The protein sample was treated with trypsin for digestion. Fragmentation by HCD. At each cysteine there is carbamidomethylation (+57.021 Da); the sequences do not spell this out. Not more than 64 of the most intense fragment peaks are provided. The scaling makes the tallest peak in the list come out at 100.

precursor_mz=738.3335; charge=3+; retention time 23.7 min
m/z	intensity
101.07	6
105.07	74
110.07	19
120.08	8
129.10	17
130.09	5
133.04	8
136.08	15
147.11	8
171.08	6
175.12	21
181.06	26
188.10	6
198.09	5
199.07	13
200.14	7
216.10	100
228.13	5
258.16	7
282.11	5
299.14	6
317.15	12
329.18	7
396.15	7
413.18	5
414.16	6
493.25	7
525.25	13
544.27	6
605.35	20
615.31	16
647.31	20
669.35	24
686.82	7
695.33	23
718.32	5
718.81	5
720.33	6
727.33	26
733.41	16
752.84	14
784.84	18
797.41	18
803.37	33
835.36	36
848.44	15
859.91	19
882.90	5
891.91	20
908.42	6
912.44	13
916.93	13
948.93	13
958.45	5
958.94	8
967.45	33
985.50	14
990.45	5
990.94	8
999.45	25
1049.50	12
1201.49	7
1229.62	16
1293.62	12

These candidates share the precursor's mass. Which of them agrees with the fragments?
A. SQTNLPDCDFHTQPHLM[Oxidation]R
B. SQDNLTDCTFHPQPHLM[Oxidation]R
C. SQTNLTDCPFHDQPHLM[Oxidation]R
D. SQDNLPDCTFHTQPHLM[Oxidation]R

C, peptide SQTNLTDCPFHDQPHLM[Oxidation]R. b and y ions with a match: 10 for A, 6 for B, 17 for C and 5 for D.

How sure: 99%
Peak identities:
imm. Q: 101.07
imm. H: 110.07
imm. F: 120.08
imm. C(cam): 133.04
y1: 175.12
a2: 188.10
b2-H2O: 198.09
b2-NH3: 199.07
int NL-CO: 200.14
b2: 216.10
int NL: 228.13
y2-CH4SO: 258.16
b3-H2O: 299.14
b3: 317.15
int TNL: 329.18
b4-H2O: 413.18
b4-NH3: 414.16
y8-CH4SO 2+: 493.25
y8 2+: 525.25
b5: 544.27
y5-CH4SO: 605.35
y10-CH4SO 2+: 615.31
y10 2+: 647.31
y5: 669.35
y11-CH4SO 2+: 695.33
y11-H2O 2+: 718.32
y11-NH3 2+: 718.81
y11 2+: 727.33
y6-CH4SO: 733.41
y12-CH4SO 2+: 752.84
y12 2+: 784.84
y6: 797.41
y13-CH4SO 2+: 803.37
y13 2+: 835.36
y7-CH4SO: 848.44
y14-CH4SO 2+: 859.91
y14-H2O 2+: 882.90
y14 2+: 891.91
y7: 912.44
y15-CH4SO 2+: 916.93
y15 2+: 948.93
y16-CH4SO 2+: 967.45
y8-CH4SO: 985.50
y16-H2O 2+: 990.45
y16-NH3 2+: 990.94
y16 2+: 999.45
y8: 1049.50
y10-CH4SO: 1229.62
y10: 1293.62